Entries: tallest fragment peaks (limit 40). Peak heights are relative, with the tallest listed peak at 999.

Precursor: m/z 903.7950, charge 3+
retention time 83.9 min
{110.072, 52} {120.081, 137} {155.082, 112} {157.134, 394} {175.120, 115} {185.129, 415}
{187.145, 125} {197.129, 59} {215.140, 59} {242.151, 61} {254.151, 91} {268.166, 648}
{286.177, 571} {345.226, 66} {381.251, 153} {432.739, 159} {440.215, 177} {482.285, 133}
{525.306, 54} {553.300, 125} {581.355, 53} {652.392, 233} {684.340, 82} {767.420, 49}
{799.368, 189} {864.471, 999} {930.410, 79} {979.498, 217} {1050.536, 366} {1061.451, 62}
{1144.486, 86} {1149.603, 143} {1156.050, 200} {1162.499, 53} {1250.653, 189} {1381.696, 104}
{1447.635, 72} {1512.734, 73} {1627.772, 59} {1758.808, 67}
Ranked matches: {"AITLPGVGEIMDMMTVADPDAVHAVR": "good, 90%"}
Mods: none
Precursor mass error: +10.9 ppm
Matched intensity: 84%
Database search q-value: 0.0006
Measured neutral mass: 2708.363 Da
Explained peaks: 864.471 y8, 268.166 b3-H2O, 286.177 b3, 185.129 b2, 157.134 a2, 1050.536 y10, 979.498 y9, 1156.050 y22²⁺, 1250.653 y12, 440.215 int PGVGE, 432.739 y8²⁺, 381.251 b4-H2O, 1149.603 y11, 482.285 y4, 187.145 int IT-CO, 553.300 int PGVGEI, 175.120 y1, 155.082 int PG, 1381.696 y13, 254.151 int PGV, 1512.734 y14, 1758.808 y16, 345.226 y3, 1627.772 y15, 197.129 int IT-H2O, 215.140 int IT, 581.355 y5, 110.072 Imm-H, 767.420 y7

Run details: The digestion used trypsin. Dissociation method: HCD.